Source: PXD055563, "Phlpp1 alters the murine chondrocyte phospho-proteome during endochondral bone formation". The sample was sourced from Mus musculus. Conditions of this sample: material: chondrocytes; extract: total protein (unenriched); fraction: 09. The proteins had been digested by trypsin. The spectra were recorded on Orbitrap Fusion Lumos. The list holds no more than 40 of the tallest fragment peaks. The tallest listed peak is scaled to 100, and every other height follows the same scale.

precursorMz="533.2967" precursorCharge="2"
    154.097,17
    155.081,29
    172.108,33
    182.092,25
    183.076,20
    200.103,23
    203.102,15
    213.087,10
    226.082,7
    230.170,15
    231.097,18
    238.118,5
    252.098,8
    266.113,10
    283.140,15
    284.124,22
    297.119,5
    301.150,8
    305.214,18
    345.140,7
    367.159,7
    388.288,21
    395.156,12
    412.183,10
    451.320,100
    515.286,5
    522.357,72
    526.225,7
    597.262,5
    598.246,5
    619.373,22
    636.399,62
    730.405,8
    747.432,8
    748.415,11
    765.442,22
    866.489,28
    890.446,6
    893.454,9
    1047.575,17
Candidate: QATENAK(+304.21)
How sure: confident, 99%
Also possible: none in contention
Modifications: a TMTpro tag on K7 | Molecular formula: C38[13C]7H77N11[15N]2O16 | Calculated monoisotopic mass: 1064.5787 Da | Mass error: +0.2 ppm | Bonds covered: 5 of 6 | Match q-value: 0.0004 | Protein match: Elongation factor 1-gamma (Eef1g, Q9D8N0) | Organism: Mus musculus
Interpreted peaks:
451.32 → y1
522.36 → y2
636.40 → y3
172.11 → a2
866.49 → y5
182.09 → b2-H2O
200.10 → b2
619.37 → y3-NH3
284.12 → b3-NH3
765.44 → y4
183.08 → b2-NH3
231.10 → int(TE)
305.21 → whole tag
283.14 → b3-H2O
203.10 → int(TE-CO)
748.42 → y4-NH3
412.18 → b4-H2O
213.09 → int(TE-H2O)
747.43 → y4-H2O
301.15 → b3
345.14 → int(TEN)
526.23 → b5-H2O
598.25 → b6-NH3
597.26 → b6-H2O